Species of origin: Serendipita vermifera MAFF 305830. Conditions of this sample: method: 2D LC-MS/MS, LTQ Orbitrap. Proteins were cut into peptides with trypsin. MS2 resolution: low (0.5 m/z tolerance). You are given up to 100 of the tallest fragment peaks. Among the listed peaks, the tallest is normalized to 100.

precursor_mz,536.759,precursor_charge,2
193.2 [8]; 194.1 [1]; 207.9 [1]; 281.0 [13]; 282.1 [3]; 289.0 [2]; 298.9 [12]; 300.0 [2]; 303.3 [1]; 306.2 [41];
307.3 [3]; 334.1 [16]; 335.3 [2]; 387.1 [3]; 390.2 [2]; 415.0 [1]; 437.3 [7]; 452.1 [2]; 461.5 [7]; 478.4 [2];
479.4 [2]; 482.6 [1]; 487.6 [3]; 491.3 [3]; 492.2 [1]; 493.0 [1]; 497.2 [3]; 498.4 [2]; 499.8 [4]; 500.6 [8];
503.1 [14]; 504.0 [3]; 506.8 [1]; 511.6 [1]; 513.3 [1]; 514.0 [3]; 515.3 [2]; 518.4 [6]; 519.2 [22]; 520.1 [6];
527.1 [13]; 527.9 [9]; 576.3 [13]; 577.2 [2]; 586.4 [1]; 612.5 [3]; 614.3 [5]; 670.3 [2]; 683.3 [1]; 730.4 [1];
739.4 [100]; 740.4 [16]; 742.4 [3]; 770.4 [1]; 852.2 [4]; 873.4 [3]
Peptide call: (+57.02)-YLYDASGAR
Probability: 85%
Lower-ranked matches: something else 15%
Mods: carbamidomethylation on the N-terminus
Elemental formula: C47H69N13O16
Monoisotopic mass: 1071.4985 Da
Matched intensity: 54%
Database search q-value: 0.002
Source protein: 1,3-beta-glucanosyltransferase (M408DRAFT_21885, A0A0C2WYH7)
Residues: 30-38
Organism: Serendipita vermifera
Observed mass: 1071.503 Da
Assignments:
390.2  y4
461.5  y5 +A
576.3  y6 +D
739.4  y7 +Y
334.1  b2 +(+57.02)-YL
497.2  b3 +Y
479.4  b3-H2O
193.2  a1
306.2  a2
742.4  a6
577.2  y6 isotope
740.4  y7 isotope